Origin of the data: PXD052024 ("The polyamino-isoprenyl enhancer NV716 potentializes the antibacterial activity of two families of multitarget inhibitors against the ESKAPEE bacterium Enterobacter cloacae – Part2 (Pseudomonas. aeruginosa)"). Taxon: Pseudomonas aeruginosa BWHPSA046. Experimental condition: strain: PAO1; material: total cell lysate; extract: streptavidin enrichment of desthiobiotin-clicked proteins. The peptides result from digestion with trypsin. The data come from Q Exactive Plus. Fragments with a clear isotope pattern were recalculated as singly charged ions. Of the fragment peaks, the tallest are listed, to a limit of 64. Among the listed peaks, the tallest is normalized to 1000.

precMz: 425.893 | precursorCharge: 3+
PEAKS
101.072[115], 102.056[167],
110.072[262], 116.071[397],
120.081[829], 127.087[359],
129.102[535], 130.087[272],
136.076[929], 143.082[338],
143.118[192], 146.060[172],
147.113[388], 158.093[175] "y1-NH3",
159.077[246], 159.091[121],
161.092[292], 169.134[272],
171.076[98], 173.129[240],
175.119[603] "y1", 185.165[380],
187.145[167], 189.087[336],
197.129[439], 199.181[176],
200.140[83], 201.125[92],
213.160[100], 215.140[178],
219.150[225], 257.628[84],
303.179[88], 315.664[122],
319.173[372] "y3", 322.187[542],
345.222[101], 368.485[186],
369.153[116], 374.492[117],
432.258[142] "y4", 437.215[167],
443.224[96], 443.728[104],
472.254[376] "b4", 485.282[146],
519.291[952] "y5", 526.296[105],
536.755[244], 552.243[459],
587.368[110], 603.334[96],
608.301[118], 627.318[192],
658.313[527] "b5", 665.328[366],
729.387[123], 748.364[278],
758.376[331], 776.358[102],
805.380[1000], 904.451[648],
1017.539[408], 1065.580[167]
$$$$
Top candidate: TRVDE[Carbamidomethyl]VSLSGR [moderate]
Neutral mass: 1274.657 Da